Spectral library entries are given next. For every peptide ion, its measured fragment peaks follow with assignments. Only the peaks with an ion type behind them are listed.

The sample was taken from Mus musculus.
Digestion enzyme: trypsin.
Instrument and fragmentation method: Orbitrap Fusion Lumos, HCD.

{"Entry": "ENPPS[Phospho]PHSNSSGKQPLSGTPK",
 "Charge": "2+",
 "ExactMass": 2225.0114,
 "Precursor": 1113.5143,
 "mz_array": [226.08,226.16,244.09,244.17,362.11,384.22,402.24,489.27,681.39,699.40,715.34,802.91,811.43,845.93,846.43,942.41,942.98,943.48,982.97,991.97,992.47,1064.52,1105.00,1173.51,1300.66,1387.73,1621.81],
 "intensity_array": [212,240,413,798,202,166,128,292,304,1000,113,136,204,471,816,116,416,832,154,381,568,320,156,137,172,401,198],
 "ann": ["b2-H2O","y2-H2O","b2","y2","internal-PPS[Phospho]","y4-H2O","y4","y5","y7-H2O","y7","b14-H3PO4²⁺","y16-NH3²⁺","y16²⁺","y17-H3PO4²⁺","y17-H3PO4²⁺ M+1","b9-H3PO4","y19-H3PO4²⁺","y19-H3PO4²⁺ M+1","y19-H2O²⁺","y19²⁺","y19²⁺ M+1","precursor-H3PO4²⁺","precursor-NH3²⁺","b12-H3PO4","y13","y14","y16"]}
Match confidence: 99%

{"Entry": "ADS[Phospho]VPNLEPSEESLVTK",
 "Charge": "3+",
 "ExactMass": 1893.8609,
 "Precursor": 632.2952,
 "mz_array": [230.15,248.16,256.09,296.12,314.13,325.19,347.23,355.16,443.18,454.23,460.31,495.26,530.21,547.34,566.26,664.23,676.39,679.34,777.31,787.41,805.43,808.38,892.46,971.50,972.51,989.51],
 "intensity_array": [48,166,236,43,48,264,62,514,131,257,41,481,42,79,188,166,156,292,51,39,154,87,374,72,72,1000],
 "ann": ["y2-H2O","y2","b3-H3PO4","internal-EPS-H2O","internal-EPS","internal-PNL","y3","b4-H3PO4","internal-EPSE","internal-PNLE","y4","y9²⁺","internal-PSEES","y5","b6-H3PO4","b6","y6","b7-H3PO4","b7","y7-H2O","y7","b8-H3PO4","y8","y9-H2O","y9-H2O M+1","y9"]}
Match confidence: 99%

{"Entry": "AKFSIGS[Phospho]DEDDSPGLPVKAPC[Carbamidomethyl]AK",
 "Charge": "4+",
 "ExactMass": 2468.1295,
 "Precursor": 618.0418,
 "mz_array": [200.14,218.15,242.11,268.17,347.21,357.14,365.22,379.89,434.24,435.75,459.22,475.23,546.27,547.33,569.33,612.84,670.35,674.37,727.87,783.89,788.39,870.48],
 "intensity_array": [267,66,73,159,55,84,97,140,81,502,69,283,168,146,932,284,248,237,341,100,184,1000],
 "ann": ["b2","y2","internal-SPG","internal-PGL","b3","internal-DSPG","internal-PGLP","y11³⁺","b4","y8²⁺","b9-H3PO4²⁺","y4","y5","b5","y11²⁺","y12²⁺","y13²⁺","y6","y14²⁺","y15-NH3²⁺","b8-H3PO4","y8"]}
Match confidence: 98%